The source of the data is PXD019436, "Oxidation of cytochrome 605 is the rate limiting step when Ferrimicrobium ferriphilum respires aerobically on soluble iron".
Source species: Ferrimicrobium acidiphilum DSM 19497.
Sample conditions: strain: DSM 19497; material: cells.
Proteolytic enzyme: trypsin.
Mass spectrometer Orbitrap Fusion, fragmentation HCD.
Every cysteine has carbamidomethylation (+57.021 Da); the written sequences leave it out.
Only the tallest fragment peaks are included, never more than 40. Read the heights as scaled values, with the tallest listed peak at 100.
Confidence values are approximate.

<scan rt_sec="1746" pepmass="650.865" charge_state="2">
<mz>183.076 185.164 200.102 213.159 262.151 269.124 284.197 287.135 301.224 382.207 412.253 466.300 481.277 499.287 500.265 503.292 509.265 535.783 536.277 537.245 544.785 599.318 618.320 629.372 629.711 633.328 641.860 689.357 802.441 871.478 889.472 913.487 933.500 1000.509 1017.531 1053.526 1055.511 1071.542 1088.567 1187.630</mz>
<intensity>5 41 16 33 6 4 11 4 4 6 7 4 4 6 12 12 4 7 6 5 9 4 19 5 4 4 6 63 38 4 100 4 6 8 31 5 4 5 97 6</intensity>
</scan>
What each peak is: 889.472 [y8], 1088.567 [y10], 689.357 [y6], 185.164 [a2], 802.441 [y7], 213.159 [b2], 1017.531 [y9], 618.320 [y5], 200.102 [internal-AQ], 500.265 [y9-H2O^2+], 503.292 [y4], 284.197 [b3], 544.785 [y10^2+], 1000.509 [y9-NH3], 412.253 [b4], 535.783 [y10-H2O^2+], 641.860 [prec-H2O^2+], 262.151 [y2], 536.277 [y10-NH3^2+], 1187.630 [y11], 499.287 [b5], 1071.542 [y10-NH3], 509.265 [y9^2+], 481.277 [b5-H2O], 269.124 [internal-AQS-H2O], 287.135 [internal-AQS]
Matches:
1. LVAQSIADQISR [99%]
Mods: none
Share of listed intensity explained: 90%
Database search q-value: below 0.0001
Neutral mass: 1299.715 Da
Specificity: one end was not made by the enzyme
Order not shown by the fragments: Q9-I10, S11-R12